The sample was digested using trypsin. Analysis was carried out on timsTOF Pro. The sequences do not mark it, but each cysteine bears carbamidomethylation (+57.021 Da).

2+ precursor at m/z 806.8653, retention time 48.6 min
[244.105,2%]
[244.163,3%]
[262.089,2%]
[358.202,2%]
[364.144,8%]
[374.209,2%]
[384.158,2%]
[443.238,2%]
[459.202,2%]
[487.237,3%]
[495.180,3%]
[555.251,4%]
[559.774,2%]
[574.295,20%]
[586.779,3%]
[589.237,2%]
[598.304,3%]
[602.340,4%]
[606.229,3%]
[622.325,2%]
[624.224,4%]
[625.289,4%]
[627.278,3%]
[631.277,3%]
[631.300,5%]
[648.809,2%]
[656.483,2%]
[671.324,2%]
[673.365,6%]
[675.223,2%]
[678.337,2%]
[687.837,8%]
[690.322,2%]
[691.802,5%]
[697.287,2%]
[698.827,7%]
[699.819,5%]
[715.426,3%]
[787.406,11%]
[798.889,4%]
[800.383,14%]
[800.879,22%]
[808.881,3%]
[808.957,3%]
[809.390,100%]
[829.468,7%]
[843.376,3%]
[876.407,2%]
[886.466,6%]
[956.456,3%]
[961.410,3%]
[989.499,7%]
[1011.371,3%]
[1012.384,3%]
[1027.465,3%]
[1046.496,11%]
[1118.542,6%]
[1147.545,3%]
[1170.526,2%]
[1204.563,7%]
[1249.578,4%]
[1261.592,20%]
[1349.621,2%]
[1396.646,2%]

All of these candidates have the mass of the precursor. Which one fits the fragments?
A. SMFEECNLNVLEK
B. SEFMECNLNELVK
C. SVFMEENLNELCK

SEFMECNLNELVK, labeled B.

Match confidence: almost certain
Fragment assignments: 364.144 b3, 495.180 b4, 559.774 y9(2+), 602.340 y5, 624.224 b5, 625.289 y10(2+), 690.322 y11-NH3(2+), 698.827 y11(2+), 715.426 y6, 829.468 y7, 989.499 y8, 1011.371 b8, 1012.384 b8 iso1, 1118.542 y9, 1249.578 y10, 1396.646 y11